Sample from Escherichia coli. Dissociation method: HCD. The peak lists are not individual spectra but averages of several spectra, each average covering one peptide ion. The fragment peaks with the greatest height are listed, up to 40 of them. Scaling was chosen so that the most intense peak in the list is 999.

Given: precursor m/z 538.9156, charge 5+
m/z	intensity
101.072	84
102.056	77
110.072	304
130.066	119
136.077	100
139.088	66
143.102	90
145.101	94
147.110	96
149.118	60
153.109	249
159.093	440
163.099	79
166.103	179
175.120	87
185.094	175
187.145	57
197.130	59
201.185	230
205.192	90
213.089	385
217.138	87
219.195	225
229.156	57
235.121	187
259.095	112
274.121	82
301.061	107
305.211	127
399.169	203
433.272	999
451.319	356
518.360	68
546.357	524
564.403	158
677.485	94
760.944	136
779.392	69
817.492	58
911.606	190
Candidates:
1. [iTRAQ8plex]-QILPDWLTIEEHPHLLK[iTRAQ8plex] (99%)
PTMs: an iTRAQ 8-plex tag on the N-terminus and an iTRAQ 8-plex tag on K17
Calculated monoisotopic mass: 2689.5417 Da
Bond coverage: 8 of 16
From protein: Metalloprotease PmbA (pmbA, P0AFK0)
Organism: Escherichia coli
Order not shown by the fragments: L3-W6, T8-H12, P13-H14
Interpreted peaks:
* 101.072 = imm(Q)
* 102.056 = imm(E)
* 110.072 = imm(H)
* 159.093 = imm(W)
* 185.094 = int(PD-CO)
* 213.089 = int(PD)
* 235.121 = int(HP)
* 259.095 = int(EE)
* 305.211 = whole tag
* 399.169 = int(PDW)
* 433.272 = b1
* 451.319 = y1
* 518.360 = a2
* 546.357 = b2
* 564.403 = y2
* 677.485 = y3
* 760.944 = y10++
* 817.492 = y11++
* 911.606 = y5